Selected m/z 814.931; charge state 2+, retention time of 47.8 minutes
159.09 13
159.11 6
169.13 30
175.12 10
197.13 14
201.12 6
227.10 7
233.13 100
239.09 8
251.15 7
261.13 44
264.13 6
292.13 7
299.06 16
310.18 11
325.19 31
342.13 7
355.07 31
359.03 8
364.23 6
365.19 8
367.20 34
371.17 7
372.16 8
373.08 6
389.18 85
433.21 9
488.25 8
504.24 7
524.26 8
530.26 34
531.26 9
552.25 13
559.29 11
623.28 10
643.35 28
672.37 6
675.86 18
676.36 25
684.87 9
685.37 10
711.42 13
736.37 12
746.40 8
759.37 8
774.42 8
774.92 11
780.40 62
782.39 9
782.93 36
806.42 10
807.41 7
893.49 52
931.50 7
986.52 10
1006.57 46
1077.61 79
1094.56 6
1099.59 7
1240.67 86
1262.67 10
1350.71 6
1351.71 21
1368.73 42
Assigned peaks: a2 at 233.13, y10 at 1240.67, b3 at 389.18, y9 at 1077.61, y6 at 780.40, y7 at 893.49, y8 at 1006.57, b2 at 261.13, y11 at 1368.73, precursor-CH4SO(2+) at 782.93, y4 at 530.26, y3 at 367.20, b3-CH4SO at 325.19, y5 at 643.35, y11-NH3(2+) at 676.36, y11-NH3 at 1351.71, b2-CH4SO at 197.13, b4 at 552.25, b6 at 736.37, y2 at 310.18, b5-CH4SO at 559.29, y11(2+) isotope at 685.37, b10 at 1262.67, b8 at 986.52, b5 at 623.28, y11(2+) at 684.87, a4 at 524.26, b4-CH4SO at 488.25, b3-NH3 at 372.16, int. QY at 292.13, b9 at 1099.59, int. LH at 251.15, b3-H2O at 371.17, int. QY-CO at 264.13, int. LLH at 364.23, b6-CH4SO at 672.37
Putative IDs:
1. M[+15.9949]LQYALLHLYGYK - high, 99%
PTMs: oxidation on M1
Formula: C78H117N17O19S
Matched intensity: 77%
Cleavages seen: 10 of 12
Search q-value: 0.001
Specificity: one end was not made by the enzyme
Stretches of unproven order: M1-L2, Y12-K13

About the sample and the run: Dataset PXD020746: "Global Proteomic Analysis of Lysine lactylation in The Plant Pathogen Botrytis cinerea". Proteome-wide survey of lysine lactylation in the necrotrophic plant pathogen Botrytis cinerea. Mycelial proteins from a pooled set of cultures were digested, lactylated peptides were enriched with a pan anti-lactyllysine antibody and identified by LC-MS/MS; there is no comparison between conditions. Sample details: organism: Botrytis cinerea; strain: B05.10; material: mycelium; genotype: wild type; medium: YEPD; extract: anti-lactyllysine enriched tryptic peptides. Digestion protease: trypsin. Mass spectrometer Q Exactive HF, fragmentation HCD.